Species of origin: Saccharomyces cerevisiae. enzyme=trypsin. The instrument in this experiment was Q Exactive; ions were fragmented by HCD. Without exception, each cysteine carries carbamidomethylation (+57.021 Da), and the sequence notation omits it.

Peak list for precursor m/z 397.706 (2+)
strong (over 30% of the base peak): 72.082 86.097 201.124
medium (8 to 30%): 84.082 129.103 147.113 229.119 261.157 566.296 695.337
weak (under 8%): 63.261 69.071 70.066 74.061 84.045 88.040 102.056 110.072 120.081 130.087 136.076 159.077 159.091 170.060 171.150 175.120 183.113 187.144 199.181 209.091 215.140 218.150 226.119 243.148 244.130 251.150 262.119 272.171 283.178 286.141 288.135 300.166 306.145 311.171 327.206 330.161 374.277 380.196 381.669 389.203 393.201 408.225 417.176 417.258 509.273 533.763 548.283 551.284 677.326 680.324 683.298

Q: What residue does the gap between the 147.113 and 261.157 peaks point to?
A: The difference is 114.044, which corresponds to asparagine (N), residue mass 114.043.

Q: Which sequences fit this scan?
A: VEGTFNK 0.99

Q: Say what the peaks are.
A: 72.082 = imm. V; 201.124 = a2; 566.296 = y5; 229.119 = b2; 84.082 = imm. K-NH3; 129.103 = y1-H2O; 695.337 = y6; 261.157 = y2; 147.113 = y1; 102.056 = imm. E; 120.081 = imm. F; 408.225 = y3; 244.130 = y2-NH3; 677.326 = y6-H2O; 548.283 = y5-H2O; 262.119 = int FN; 288.135 = int GTF-H2O; 509.273 = y4; 130.087 = y1-NH3; 243.148 = y2-H2O; 74.061 = imm. T; 84.045 = imm. E-H2O; 159.077 = int GT; 306.145 = int GTF; 286.141 = b3

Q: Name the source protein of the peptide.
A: RNA polymerase II-associated protein 1 (PAF1, P38351), residues 161 to 167.